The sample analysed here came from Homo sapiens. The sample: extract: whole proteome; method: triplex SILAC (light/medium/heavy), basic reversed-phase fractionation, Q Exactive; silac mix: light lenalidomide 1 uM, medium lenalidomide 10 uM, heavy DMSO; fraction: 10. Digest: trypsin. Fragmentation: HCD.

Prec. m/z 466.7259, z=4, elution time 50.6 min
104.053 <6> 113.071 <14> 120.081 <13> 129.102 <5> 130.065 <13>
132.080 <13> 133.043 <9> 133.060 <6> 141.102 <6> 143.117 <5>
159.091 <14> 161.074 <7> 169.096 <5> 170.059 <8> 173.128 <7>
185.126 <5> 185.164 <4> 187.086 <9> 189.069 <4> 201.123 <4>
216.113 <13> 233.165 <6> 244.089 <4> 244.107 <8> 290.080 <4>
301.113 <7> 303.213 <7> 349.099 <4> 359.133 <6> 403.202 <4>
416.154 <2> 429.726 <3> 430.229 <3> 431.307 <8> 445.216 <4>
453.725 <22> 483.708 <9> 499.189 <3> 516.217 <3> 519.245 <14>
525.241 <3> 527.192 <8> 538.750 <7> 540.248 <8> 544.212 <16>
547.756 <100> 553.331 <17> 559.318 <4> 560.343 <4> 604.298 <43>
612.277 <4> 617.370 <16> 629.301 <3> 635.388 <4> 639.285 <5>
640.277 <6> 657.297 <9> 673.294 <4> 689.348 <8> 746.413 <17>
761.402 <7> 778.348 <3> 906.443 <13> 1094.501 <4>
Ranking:
- GWDQGLLGMC[Carbamidomethyl]EGEKRK, 0.99
Calculated monoisotopic mass: 1862.8767 Da
Precursor mass error: -1.2 ppm
Source protein: Peptidyl-prolyl cis-trans isomerase FKBP2 (FKBP2, P26885)
Protein positions: 88-103
Species: Homo sapiens
Residues the ladder does not order: G1-W2, G12-E13, R15-K16
Ion assignments: 104.05 is imm M, 129.10 is y1-H2O, 133.04 is imm C(cam), 159.09 is imm W, 161.07 is internal GM-CO, 189.07 is internal GM, 216.11 is a2, 244.11 is b2, 290.08 is internal C[Carbamidomethyl]E, 301.11 is internal DQG, 303.21 is y2, 349.10 is internal GMC[Carbamidomethyl], 359.13 is b3, 403.20 is y10 3+, 431.31 is y3, 445.22 is y7-NH3 2+, 453.73 is y7 2+, 516.22 is a5, 519.25 is y8 2+, 527.19 is b5-NH3, 538.75 is y9-H2O 2+, 544.21 is b5, 547.76 is y9 2+, 604.30 is y10 2+, 617.37 is y5, 629.30 is a6, 639.29 is b6-H2O, 657.30 is b6, 689.35 is y12 2+, 746.41 is y6, 906.44 is y7, 1094.50 is y9